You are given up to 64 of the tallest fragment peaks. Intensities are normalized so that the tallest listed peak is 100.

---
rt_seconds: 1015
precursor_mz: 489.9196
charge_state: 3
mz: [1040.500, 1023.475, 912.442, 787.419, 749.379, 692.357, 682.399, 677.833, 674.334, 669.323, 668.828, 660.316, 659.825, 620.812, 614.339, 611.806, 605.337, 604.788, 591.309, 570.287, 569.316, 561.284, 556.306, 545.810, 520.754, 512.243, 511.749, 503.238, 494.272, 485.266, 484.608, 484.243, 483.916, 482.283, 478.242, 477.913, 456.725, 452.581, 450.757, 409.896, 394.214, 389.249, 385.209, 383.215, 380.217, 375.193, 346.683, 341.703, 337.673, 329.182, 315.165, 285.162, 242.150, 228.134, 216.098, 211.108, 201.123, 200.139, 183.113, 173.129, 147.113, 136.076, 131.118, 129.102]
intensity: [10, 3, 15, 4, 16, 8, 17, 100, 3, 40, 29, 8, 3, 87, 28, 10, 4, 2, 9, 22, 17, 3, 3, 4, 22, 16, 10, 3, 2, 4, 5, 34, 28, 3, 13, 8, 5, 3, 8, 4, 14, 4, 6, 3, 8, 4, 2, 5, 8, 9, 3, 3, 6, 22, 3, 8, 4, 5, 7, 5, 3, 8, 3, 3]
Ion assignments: [(129.102, "y1-H2O"), (136.076, "immonium Y"), (147.113, "y1"), (173.129, "int TV-CO"), (183.113, "int TV-H2O"), (200.139, "a2"), (201.123, "int TV"), (211.108, "b2-NH3"), (216.098, "int NT"), (228.134, "b2"), (315.165, "int NTV"), (329.182, "b3"), (337.673, "y6-H2O 2+"), (346.683, "y6 2+"), (375.193, "y7 2+"), (389.249, "y3"), (456.725, "y8 2+"), (483.916, "precursor-H2O 3+"), (484.243, "precursor-NH3 3+"), (511.749, "y9-H2O 2+"), (512.243, "y9-NH3 2+"), (520.754, "y9 2+"), (556.306, "b5"), (561.284, "y10-H2O 2+"), (570.287, "y10 2+"), (591.309, "y5"), (611.806, "y11-H2O 2+"), (620.812, "y11 2+"), (668.828, "y12-H2O 2+"), (669.323, "y12-NH3 2+"), (677.833, "y12 2+"), (692.357, "y6"), (749.379, "y7"), (912.442, "y8"), (1023.475, "y9-NH3"), (1040.500, "y9")]
Candidates, best first:
  INTVQYGTSDNKK, probability 99%
Chemical formula: C62H102N18O23 | Calculated mass: 1466.7365 Da | Error: +0.3 ppm | Explained intensity: 75% | Cleavages seen: 10 of 12 | Observed mass: 1466.737 Da | Residues whose order the peaks leave open: S9-D10, N11-K12

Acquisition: Experimental condition: run type: standard. Fragmentation by HCD. Source: synthetic peptides.